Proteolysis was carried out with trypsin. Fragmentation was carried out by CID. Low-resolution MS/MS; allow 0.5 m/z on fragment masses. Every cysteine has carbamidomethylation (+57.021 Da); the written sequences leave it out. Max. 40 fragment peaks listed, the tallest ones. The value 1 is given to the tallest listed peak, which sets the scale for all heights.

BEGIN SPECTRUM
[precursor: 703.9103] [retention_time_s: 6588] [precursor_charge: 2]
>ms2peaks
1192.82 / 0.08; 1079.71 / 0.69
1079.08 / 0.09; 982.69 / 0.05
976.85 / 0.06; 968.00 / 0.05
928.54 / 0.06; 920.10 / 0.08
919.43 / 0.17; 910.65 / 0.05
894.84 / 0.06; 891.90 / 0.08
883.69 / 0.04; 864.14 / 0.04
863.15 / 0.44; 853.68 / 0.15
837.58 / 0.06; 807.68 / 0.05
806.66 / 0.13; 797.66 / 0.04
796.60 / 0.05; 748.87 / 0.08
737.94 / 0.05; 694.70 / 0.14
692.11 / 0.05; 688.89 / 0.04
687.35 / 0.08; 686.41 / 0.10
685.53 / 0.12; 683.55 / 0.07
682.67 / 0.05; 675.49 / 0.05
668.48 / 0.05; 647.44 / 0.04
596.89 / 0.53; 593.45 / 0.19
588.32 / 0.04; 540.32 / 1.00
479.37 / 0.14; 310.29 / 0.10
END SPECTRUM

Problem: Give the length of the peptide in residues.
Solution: The peptide is 12 residues long.

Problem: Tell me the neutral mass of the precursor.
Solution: The neutral mass is 1405.806 Da, from (m/z − 1.00728) × 2.

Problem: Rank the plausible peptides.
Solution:
- ITLPEFINPNIK(+8) | 99%

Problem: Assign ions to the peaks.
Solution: 479.37 = y4; 593.45 = y5; 853.68 = y7; 982.69 = y8; 1079.71 = y9; 540.32 = y9^2+; 1192.82 = y10; 596.89 = y10^2+; 647.44 = y11^2+; 928.54 = b8; 310.29 = b3-H2O; 683.55 = b6-H2O; 796.60 = b7-H2O; 910.65 = b8-H2O; 694.70 = parent-H2O^2+

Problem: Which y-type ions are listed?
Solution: y4, y5, y7, y8, y9, y10 and y11.

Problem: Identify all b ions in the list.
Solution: b8.

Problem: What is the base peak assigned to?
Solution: The peak at m/z 540.32 belongs to y9^2+, i.e. the last 9 residues (PEFINPNIK), charge 2+.